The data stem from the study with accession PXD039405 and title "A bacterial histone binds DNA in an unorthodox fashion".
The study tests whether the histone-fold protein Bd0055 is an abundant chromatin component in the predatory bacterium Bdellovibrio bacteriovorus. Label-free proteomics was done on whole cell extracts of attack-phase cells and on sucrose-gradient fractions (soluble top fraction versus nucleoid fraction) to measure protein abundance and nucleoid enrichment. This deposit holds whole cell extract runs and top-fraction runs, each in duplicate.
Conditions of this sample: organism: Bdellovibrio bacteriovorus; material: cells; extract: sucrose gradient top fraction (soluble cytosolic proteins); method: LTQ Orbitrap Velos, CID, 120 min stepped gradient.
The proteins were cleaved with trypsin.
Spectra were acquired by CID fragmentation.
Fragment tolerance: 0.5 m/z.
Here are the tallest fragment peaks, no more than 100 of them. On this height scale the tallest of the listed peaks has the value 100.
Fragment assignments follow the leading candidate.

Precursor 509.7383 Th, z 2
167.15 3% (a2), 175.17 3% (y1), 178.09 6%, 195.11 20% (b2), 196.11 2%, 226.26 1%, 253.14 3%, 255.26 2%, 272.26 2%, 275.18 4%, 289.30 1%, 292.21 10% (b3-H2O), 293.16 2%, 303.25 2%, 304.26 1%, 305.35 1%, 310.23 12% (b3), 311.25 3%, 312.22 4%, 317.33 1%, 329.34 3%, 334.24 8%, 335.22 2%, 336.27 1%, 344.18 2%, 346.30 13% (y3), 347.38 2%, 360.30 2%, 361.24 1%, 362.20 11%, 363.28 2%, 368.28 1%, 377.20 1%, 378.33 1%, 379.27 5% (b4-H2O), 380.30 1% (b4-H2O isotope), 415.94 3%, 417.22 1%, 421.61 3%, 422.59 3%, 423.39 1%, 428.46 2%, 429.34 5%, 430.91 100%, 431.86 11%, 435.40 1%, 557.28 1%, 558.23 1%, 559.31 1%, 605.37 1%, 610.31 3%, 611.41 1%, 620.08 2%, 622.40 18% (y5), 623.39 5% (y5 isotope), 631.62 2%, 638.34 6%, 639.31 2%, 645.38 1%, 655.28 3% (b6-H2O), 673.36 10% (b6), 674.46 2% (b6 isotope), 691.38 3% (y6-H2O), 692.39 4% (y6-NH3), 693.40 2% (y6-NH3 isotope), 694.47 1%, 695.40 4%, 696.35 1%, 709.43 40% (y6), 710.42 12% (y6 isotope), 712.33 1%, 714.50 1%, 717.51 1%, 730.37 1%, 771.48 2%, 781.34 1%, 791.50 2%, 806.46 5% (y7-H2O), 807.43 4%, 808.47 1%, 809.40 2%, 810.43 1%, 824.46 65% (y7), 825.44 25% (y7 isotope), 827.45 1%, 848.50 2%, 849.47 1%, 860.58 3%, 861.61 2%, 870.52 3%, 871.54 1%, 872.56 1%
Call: GHDSLYGNR 99%
Calculated mass: 1017.4628 Da; Precursor mass error: -0.7 ppm; Source protein: CheW-like domain-containing protein (B9G79_05105, A0A1Z3N686); Residues whose order the peaks leave open: G1-H2, L5-Y6, G7-N8